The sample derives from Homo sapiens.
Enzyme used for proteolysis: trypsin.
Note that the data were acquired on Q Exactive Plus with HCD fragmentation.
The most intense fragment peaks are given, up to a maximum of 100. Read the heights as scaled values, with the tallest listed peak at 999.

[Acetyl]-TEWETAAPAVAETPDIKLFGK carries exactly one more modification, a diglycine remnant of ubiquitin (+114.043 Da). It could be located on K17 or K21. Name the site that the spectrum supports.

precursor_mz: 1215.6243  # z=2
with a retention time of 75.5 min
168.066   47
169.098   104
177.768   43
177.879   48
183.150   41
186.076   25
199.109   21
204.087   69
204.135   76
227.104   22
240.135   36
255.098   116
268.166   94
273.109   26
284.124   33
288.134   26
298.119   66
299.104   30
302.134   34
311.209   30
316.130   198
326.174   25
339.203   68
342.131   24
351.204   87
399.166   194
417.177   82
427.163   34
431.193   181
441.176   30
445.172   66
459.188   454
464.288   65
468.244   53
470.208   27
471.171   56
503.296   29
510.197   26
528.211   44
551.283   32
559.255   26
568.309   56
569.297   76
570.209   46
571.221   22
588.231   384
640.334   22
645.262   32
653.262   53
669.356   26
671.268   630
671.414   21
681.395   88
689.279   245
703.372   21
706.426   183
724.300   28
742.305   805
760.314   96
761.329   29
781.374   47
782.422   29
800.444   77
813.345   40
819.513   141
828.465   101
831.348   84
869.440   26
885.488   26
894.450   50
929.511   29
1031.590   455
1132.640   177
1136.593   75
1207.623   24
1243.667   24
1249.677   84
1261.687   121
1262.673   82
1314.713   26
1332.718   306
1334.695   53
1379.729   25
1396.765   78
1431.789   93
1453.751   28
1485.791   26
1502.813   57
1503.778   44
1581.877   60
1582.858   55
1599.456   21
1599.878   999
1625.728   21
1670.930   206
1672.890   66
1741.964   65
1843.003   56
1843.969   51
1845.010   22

There is a fit between y2 at 204.135, y3 at 351.204 and y4 at 464.288 and K17, and none between y2 at 204.135, y3 at 351.204 and y4 at 464.288 and K21. The answer is K17, corresponding to [Acetyl]-TEWETAAPAVAETPDIK[GG]LFGK.

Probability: 0.90
Peak identities: 1599.878 -> y14; 742.305 -> b6-H2O; 671.268 -> b5-H2O; 1031.590 -> y8; 459.188 -> b3; 588.231 -> b4; 1332.718 -> y11; 689.279 -> b5; 1670.930 -> y15; 316.130 -> internal EW; 399.166 -> internal WET-H2O; 706.426 -> y5; 431.193 -> a3; 1132.640 -> y9; 819.513 -> y6; 1261.687 -> y10; 255.098 -> b2-H2O; 169.098 -> internal AP; 828.465 -> internal PDIK[GG]LF; 760.314 -> b6; 268.166 -> internal PAV; 1431.789 -> y12; 681.395 -> internal PDIK[GG]L; 351.204 -> y3; 831.348 -> b7; 417.177 -> internal WET; 800.444 -> y14 2+; 569.297 -> internal PAVAET; 204.135 -> y2; 339.203 -> internal APAV; 445.172 -> internal EWE; 298.119 -> internal EW-H2O; 464.288 -> y4; 1741.964 -> y16; 1581.877 -> y14-H2O; 1502.813 -> y13; 1843.003 -> y17; 568.309 -> internal PDIK[GG]; 1582.858 -> y14-NH3; 468.244 -> internal PAVAE; 813.345 -> b7-H2O; 240.135 -> internal AAP; 427.163 -> internal EWE-H2O; 302.134 -> internal ETA; 284.124 -> internal ETA-H2O; 441.176 -> b3-H2O; 503.296 -> internal K[GG]LF; 1485.791 -> y13-NH3; 273.109 -> b2; 1314.713 -> y11-H2O; 288.134 -> internal EW-CO; 326.174 -> internal PDI; 1243.667 -> y10-H2O; 199.109 -> internal TP